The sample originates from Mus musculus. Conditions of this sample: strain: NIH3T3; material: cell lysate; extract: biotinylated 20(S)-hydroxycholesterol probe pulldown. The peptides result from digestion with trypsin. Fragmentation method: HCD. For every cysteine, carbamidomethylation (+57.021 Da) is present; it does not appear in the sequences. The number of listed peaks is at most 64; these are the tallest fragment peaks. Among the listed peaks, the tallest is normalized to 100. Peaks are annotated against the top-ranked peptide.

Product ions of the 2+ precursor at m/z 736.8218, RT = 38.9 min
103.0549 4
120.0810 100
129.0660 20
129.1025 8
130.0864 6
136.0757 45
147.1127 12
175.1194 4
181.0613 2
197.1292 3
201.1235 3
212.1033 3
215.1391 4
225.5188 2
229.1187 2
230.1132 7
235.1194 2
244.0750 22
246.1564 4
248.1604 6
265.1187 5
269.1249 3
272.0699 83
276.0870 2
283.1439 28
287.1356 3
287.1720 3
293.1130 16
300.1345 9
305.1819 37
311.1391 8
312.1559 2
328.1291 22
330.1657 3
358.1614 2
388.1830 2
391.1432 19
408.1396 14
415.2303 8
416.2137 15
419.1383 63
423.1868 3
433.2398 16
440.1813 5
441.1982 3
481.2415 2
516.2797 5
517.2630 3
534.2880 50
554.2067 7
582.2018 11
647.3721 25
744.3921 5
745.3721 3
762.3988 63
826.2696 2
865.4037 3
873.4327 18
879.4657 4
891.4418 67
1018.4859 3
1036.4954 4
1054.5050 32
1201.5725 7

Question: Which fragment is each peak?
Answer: 120.0810 = immonium F; 129.1025 = y1-H2O; 130.0864 = y1-NH3; 136.0757 = immonium Y; 147.1127 = y1; 197.1292 = internal IT-H2O; 201.1235 = internal DI-CO; 212.1033 = internal TQ-H2O; 215.1391 = internal IT; 229.1187 = internal DI; 230.1132 = internal TQ; 244.0750 = a2; 248.1604 = y2; 265.1187 = internal YE-CO; 269.1249 = internal TQG-H2O; 272.0699 = b2; 283.1439 = internal FY-CO; 287.1356 = internal TQG; 287.1720 = y3-H2O; 293.1130 = internal YE; 305.1819 = y3; 311.1391 = internal FY; 312.1559 = internal DIT-H2O; 330.1657 = internal DIT; 358.1614 = internal EDI; 388.1830 = internal TQGT; 391.1432 = a3; 408.1396 = internal YED; 415.2303 = y4-H2O; 416.2137 = y4-NH3; 419.1383 = b3; 433.2398 = y4; 440.1813 = internal FYE; 516.2797 = y5-H2O; 517.2630 = y5-NH3; 534.2880 = y5; 554.2067 = a4; 582.2018 = b4; 647.3721 = y6; 744.3921 = y7-H2O; 745.3721 = y7-NH3; 762.3988 = y7; 826.2696 = b6; 873.4327 = y8-H2O; 891.4418 = y8; 1036.4954 = y9-H2O; 1054.5050 = y9; 1201.5725 = y10

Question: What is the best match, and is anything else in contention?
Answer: {"[Gln->pyro-Glu]-QCFYEDITQGTK": 0.99}

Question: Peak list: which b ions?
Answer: b2, b3, b4 and b6.

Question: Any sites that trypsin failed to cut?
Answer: Missed sites: 0.

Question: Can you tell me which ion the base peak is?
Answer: Identity of m/z 120.0810: immonium F - the immonium ion of phenylalanine.